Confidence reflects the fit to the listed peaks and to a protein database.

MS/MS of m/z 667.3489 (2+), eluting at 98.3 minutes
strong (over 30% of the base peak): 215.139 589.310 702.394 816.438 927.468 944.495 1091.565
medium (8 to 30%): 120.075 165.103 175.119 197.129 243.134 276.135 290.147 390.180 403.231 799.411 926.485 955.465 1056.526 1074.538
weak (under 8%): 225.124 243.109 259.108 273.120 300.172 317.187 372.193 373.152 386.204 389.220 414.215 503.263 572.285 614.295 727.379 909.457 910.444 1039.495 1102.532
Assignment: ELFQNLWLDR, confident, 99%
Mods: none
Chemical formula: C62H92N16O17
Intensity explained: 87%
Backbone bonds with an ion: 8 of 9
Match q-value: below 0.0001
From protein: Uncharacterized protein (g.24524, A0A1B6FXI1)
Protein positions: 271-280
Observed mass: 1332.683 Da
Fragment annotation:
y(1) 175.119
a(2) 215.139
b(2)-H2O 225.124
int QN 243.109
b(2) 243.134
y(2)-NH3 273.120
int FQ 276.135
y(2) 290.147
int LW 300.172
b(3)-H2O 372.193
y(3)-NH3 386.204
int LFQ 389.220
int FQN 390.180
y(3) 403.231
int NLW 414.215
int LFQN 503.263
y(4)-NH3 572.285
y(4) 589.310
b(5)-H2O 614.295
y(5) 702.394
b(6)-H2O 727.379
y(6)-NH3 799.411
y(6) 816.438
y(7)-H2O 926.485
y(7)-NH3 927.468
y(7) 944.495
y(8)-NH3 1074.538
y(8) 1091.565

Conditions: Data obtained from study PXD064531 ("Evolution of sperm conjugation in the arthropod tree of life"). Sample conditions: organism: Cuerna striata; material: spermatostyles (pooled from several males); extract: SDS-PAGE gel slice, in-gel tryptic digest; fraction: gel slice 3. enzyme=trypsin. Run on Orbitrap Fusion Lumos.